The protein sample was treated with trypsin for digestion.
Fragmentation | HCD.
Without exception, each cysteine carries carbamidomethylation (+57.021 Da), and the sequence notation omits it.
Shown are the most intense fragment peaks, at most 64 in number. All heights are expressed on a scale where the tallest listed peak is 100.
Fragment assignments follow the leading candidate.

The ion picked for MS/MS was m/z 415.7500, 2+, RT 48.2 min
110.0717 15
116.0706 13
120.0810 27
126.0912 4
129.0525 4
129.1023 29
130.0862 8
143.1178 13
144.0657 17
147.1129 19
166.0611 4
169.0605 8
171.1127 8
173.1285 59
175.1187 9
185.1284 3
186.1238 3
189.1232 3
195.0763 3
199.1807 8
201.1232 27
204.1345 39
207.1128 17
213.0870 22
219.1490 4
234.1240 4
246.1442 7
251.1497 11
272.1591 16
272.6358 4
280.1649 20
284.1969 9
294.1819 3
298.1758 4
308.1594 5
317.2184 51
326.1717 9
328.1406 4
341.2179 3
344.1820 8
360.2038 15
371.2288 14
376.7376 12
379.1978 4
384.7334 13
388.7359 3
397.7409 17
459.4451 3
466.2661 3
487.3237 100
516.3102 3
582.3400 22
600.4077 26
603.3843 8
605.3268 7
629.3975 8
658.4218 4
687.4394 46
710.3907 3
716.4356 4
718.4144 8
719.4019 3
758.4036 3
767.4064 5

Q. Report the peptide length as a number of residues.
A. The peptide has 8 residues.

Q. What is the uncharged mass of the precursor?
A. A neutral mass of 829.485 Da follows from (m/z − 1.00728) × 2.

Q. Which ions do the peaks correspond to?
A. 116.0706: a1+; 129.1023: y1-H2O+; 130.0862: y1-NH3+; 143.1178: int AV-CO; 144.0657: b1+; 147.1129: y1+; 171.1127: int AV; 173.1285: int SL-CO; 185.1284: int LA; 186.1238: y2-H2O+; 201.1232: int SL; 204.1345: y2+; 213.0870: b2-H2O+; 272.1591: int SLA; 284.1969: int LAV; 317.2184: y3+; 326.1717: b3-H2O+; 341.2179: int AVLG; 344.1820: b3+; 371.2288: int SLAV; 487.3237: y5+; 600.4077: y6+; 687.4394: y7+

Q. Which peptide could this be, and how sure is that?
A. [Acetyl]-TSLAVLGK (very likely)